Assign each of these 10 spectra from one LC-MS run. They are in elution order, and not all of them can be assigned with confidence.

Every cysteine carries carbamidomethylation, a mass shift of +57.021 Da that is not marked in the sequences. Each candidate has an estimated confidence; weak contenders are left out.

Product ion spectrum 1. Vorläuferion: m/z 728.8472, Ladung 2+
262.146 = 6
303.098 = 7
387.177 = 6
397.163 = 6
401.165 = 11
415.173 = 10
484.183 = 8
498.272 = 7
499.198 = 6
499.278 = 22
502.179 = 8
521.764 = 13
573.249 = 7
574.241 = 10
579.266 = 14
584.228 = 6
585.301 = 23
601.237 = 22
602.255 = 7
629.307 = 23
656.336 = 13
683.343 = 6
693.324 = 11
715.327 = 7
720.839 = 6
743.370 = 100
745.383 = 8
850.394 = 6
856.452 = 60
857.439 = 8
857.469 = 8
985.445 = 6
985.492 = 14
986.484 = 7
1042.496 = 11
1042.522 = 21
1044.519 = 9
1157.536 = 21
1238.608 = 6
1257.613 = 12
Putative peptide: AEVDGEISASHVSR
Est. probability: 99%
Peak labels: 262.146 is y2 | 498.272 is y4 | 585.301 is y5 | 656.336 is y6 | 743.370 is y7 | 856.452 is y8 | 985.492 is y9 | 1042.522 is y10 | 521.764 is y10^2 | 1157.536 is y11 | 579.266 is y11^2 | 693.324 is y13^2 | 415.173 is b4 | 601.237 is b6 | 1238.608 is y12-18 | 397.163 is b4-18

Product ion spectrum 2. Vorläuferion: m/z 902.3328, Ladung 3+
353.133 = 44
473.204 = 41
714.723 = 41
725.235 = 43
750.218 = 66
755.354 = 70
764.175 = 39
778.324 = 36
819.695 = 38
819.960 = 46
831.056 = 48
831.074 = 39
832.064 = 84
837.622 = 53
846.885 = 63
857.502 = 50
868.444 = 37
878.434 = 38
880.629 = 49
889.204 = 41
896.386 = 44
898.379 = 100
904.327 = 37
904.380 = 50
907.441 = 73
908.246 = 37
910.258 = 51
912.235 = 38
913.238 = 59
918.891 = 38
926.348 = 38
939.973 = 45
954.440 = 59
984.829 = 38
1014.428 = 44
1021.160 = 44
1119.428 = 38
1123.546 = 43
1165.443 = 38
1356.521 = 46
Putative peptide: DTCEEDCPGSTMGYM(ox)AQSTQYEK isolated at M+1
Est. probability: 35%
Competing matches: DTCEEDCPGSTM(ox)GYMAQSTQYEK isolated at M+1 (20%)
The peaks do not settle the modification site.
Peak labels for the first candidate: 755.354 is y6 | 954.440 is y8 | 750.218 is b6 | 910.258 is b7

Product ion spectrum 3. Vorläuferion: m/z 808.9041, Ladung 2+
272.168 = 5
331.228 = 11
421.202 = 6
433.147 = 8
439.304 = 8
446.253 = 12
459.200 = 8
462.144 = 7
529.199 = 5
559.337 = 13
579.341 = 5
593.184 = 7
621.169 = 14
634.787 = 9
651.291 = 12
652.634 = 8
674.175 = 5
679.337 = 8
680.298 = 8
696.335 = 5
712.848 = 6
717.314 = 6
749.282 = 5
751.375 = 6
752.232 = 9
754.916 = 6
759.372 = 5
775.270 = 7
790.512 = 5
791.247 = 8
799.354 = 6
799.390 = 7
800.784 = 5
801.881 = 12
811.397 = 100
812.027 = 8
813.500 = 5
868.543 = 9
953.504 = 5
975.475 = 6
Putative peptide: DSEECKPVIIN(deam)ALK
Est. probability: 70%
Peak labels: 331.228 is y3 | 446.253 is y4 | 559.337 is y5 | 868.543 is y8 | 751.375 is y13^2 | 621.169 is b5 | 749.282 is b6 | 634.787 is b11-18^2

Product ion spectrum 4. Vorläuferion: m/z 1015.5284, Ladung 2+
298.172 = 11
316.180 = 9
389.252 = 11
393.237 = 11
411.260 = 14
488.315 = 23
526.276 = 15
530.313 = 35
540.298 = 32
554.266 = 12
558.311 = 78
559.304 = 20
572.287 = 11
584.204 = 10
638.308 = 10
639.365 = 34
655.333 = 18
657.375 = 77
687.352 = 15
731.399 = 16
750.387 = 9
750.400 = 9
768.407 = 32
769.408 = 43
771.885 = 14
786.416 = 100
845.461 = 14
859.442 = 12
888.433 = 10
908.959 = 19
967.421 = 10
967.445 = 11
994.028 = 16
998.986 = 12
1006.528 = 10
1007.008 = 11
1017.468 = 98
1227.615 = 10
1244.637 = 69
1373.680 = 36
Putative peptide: TITLEVEPSDTIENVK(carb)AK
Est. probability: 20%
Competing matches: TITLEVEPSDTLENVK(carb)AK (20%)
Leucine and isoleucine cannot be told apart here.
Peak labels for the first candidate: 389.252 is y3 | 488.315 is y4 | 731.399 is y6 | 1244.637 is y11 | 1373.680 is y12 | 687.352 is y12^2 | 316.180 is b3 | 558.311 is b5 | 657.375 is b6 | 786.416 is b7 | 1227.615 is y11-17 | 298.172 is b3-18 | 411.260 is b4-18 | 540.298 is b5-18 | 639.365 is b6-18 | 768.407 is b7-18 | 530.313 is a5 | 1006.528 is prec-18^2 | 1007.008 is prec-17^2

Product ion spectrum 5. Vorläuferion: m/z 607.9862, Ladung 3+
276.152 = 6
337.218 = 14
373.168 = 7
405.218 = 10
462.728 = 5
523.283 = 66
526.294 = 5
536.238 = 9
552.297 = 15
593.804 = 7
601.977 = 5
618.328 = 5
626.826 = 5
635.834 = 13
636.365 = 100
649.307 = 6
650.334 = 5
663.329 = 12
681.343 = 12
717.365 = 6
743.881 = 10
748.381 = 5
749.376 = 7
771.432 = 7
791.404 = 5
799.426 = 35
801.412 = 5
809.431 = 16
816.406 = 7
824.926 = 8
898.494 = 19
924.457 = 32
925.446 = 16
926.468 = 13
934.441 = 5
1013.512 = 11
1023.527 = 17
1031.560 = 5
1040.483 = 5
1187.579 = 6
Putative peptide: QLLGE(-h2o)LYVDKEYLEK
Est. probability: 80%
Peak labels: 276.152 is y2 | 552.297 is y4 | 681.343 is y5 | 809.431 is y6 | 405.218 is y6^2 | 924.457 is y7 | 462.728 is y7^2 | 1023.527 is y8 | 593.804 is y9^2 | 650.334 is y10^2 | 523.283 is b5 | 636.365 is b6 | 799.426 is b7 | 898.494 is b8 | 1013.512 is b9 | 635.834 is b11^2 | 717.365 is b12^2 | 663.329 is y5-18 | 337.218 is b3-18 | 626.826 is b11-18^2 | 771.432 is a7 | 601.977 is prec-18^3 | 373.168 is int. DKE

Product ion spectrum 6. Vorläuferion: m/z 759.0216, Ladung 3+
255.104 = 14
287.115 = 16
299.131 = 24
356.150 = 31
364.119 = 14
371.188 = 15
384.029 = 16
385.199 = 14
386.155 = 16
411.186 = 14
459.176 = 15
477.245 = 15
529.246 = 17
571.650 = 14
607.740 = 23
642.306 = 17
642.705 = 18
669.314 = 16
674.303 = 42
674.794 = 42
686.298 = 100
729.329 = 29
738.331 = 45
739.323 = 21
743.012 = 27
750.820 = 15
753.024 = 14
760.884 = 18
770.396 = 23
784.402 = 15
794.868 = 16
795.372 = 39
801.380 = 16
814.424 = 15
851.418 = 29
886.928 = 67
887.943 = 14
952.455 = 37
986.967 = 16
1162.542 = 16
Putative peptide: GTGSAEALLQN(deam)AYQAIHNEMR
Est. probability: 55%
Competing matches: GTGSAEALLQNAYQ(deam)AIHNEMR (30%)
The peaks do not settle the modification site.
Peak labels for the first candidate: 686.298 is y5 | 674.303 is y11^2 | 738.331 is y12^2 | 794.868 is y13^2 | 851.418 is y14^2 | 886.928 is y15^2 | 986.967 is y17^2 | 729.329 is y12-18^2 | 356.150 is b5-18 | 669.314 is b8-18 | 753.024 is prec-18^3

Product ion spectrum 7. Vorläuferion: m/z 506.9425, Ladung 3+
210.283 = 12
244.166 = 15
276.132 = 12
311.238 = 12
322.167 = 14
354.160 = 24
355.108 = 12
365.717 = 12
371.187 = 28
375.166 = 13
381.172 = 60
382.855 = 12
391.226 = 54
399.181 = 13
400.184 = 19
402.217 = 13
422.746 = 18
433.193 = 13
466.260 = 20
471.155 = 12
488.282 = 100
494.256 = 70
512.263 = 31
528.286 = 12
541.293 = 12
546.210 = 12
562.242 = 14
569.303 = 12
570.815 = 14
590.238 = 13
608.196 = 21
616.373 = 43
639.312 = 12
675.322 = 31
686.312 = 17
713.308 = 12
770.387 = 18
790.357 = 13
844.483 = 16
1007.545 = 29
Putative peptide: DLT(-h2o)SIYDIKPFPK
Est. probability: 40%
Competing matches: DLTS(-h2o)IYDIKPFPK (25%); D(-h2o)LTSIYDIKPFPK (25%)
The peaks do not settle the modification site.
Peak labels for the first candidate: 244.166 is y2 | 391.226 is y3 | 488.282 is y4 | 616.373 is y5 | 844.483 is y7 | 422.746 is y7^2 | 1007.545 is y8 | 399.181 is b4 | 512.263 is b5 | 675.322 is b6 | 790.357 is b7 | 381.172 is b4-18 | 494.256 is b5-18 | 371.187 is a4

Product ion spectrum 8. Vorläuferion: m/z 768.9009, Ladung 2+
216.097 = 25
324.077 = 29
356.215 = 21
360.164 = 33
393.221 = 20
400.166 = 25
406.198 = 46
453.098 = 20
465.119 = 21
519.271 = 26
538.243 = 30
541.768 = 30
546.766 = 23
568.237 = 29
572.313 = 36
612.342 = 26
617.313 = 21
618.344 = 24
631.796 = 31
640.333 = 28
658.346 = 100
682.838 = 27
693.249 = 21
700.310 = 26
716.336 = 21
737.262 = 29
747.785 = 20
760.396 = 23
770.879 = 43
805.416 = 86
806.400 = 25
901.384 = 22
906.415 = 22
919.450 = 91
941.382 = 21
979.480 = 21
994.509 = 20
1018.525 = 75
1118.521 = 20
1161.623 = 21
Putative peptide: LIEYVNFSPADIR
Est. probability: 90%
Peak labels: 658.346 is y6 | 805.416 is y7 | 919.450 is y8 | 1018.525 is y9 | 356.215 is b3 | 618.344 is b5 | 640.333 is y6-18

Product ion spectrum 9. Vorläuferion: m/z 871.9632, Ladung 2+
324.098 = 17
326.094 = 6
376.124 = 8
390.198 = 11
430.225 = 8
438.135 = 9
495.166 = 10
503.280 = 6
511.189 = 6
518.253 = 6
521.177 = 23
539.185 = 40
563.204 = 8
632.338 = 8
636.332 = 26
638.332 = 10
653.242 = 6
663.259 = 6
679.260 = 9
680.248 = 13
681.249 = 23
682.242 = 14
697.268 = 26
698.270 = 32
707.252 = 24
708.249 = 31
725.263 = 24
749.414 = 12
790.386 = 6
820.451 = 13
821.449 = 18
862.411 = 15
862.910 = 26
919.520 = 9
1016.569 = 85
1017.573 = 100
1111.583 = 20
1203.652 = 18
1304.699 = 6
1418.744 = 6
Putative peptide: IFEIQPISGVLDPGEK isolated at M+1
Est. probability: 50%
Peak labels: 430.225 is y4 | 1111.583 is y11 | 390.198 is b3 | 503.280 is b4

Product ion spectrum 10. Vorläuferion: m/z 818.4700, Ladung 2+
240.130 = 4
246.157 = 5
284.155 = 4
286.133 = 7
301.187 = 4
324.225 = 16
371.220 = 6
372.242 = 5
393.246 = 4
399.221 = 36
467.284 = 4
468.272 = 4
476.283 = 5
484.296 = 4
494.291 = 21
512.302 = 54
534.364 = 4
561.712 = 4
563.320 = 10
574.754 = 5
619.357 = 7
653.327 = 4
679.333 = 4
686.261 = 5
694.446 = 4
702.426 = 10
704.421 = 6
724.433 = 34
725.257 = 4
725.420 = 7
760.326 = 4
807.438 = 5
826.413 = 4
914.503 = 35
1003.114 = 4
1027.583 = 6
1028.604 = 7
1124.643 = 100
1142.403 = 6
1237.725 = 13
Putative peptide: TSPILPLPDVMLLAR
Est. probability: 98%
Peak labels: 246.157 is y2 | 702.426 is y6 | 914.503 is y8 | 1027.583 is y9 | 1124.643 is y10 | 1237.725 is y11 | 619.357 is y11^2 | 724.433 is y13^2 | 286.133 is b3 | 399.221 is b4 | 512.302 is b5 | 494.291 is b5-18 | 704.421 is b7-18 | 324.225 is int. PIL | 534.364 is int. PILPL | 653.327 is int. PLPDVM

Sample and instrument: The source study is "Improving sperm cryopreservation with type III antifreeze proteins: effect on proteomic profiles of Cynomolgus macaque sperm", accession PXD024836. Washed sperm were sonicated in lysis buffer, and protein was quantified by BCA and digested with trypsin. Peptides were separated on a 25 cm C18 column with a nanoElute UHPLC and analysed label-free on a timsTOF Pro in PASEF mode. Recorded for this sample: organism: Macaca fascicularis; material: sperm. Cleavage enzyme: trypsin. Instrument: timsTOF Pro.